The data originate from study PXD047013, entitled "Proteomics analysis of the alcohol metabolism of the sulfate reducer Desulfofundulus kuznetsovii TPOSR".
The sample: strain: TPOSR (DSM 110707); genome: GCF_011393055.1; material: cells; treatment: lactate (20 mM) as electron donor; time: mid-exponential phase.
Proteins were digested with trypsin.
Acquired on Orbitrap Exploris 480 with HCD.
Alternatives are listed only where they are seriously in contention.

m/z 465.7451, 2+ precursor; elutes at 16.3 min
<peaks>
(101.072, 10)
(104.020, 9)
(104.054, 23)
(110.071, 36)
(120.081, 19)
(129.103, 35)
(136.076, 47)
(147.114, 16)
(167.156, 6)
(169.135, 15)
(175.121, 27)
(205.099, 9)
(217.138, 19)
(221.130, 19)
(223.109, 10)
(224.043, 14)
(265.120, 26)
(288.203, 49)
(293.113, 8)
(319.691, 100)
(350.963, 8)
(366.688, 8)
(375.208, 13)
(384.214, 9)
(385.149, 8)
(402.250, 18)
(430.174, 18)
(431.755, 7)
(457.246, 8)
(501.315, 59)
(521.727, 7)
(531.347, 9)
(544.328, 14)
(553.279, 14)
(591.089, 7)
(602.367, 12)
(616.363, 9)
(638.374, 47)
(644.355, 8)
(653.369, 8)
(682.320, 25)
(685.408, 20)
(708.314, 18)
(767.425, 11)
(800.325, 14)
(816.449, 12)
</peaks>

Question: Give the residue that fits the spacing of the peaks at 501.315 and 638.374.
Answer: A residue mass of 137.059, that of histidine (H), matches the observed gap of 137.059.

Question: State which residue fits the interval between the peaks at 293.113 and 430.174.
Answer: The interval measures 137.061 and matches histidine (H), residue mass 137.059.

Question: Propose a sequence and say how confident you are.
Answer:
1) YEHVNIR - 99%

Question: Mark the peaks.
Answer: [(319.69, "y5²⁺"), (501.32, "y4"), (288.20, "y2"), (136.08, "Imm-Y"), (638.37, "y5"), (110.07, "Imm-H"), (175.12, "y1"), (265.12, "b4²⁺"), (430.17, "b3"), (402.25, "y3"), (375.21, "y6-H2O²⁺"), (767.43, "y6"), (384.21, "y6²⁺"), (293.11, "b2")]

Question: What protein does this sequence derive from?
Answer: FAD-dependent oxidoreductase (GFC01_04355, A0A6N7IQQ7, Desulfofundulus thermobenzoicus), residues 1011 to 1017 (other genes whose proteins hold it: 2).

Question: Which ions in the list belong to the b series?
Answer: b2, b3 and b4.

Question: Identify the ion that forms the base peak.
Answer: The ion observed at m/z 319.691 is y5²⁺. It represents the last 5 residues (HVNIR), charge 2+.